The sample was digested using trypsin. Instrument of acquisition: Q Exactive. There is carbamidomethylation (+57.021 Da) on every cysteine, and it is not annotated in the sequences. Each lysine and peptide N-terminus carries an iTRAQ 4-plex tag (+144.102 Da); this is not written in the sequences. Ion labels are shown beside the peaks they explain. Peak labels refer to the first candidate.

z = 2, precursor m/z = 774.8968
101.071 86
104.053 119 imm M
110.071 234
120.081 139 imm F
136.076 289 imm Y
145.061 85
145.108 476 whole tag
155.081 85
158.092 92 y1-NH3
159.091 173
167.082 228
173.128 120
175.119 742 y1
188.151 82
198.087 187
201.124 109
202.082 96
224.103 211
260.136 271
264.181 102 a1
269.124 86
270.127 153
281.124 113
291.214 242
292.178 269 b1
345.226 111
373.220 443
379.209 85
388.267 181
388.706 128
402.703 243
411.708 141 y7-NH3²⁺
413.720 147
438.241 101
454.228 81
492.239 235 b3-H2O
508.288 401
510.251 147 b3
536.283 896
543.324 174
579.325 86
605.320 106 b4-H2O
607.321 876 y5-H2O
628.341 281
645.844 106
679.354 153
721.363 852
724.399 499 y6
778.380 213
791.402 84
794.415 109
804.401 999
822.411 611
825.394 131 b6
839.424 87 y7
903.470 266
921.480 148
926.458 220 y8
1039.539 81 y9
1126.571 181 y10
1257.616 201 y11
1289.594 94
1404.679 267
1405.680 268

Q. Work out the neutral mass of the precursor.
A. 1547.779 Da = 2 × (m/z − 1.00728).

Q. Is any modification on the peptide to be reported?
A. No reportable modification.

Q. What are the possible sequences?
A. FMSISDVSTYVR (very high, 99%)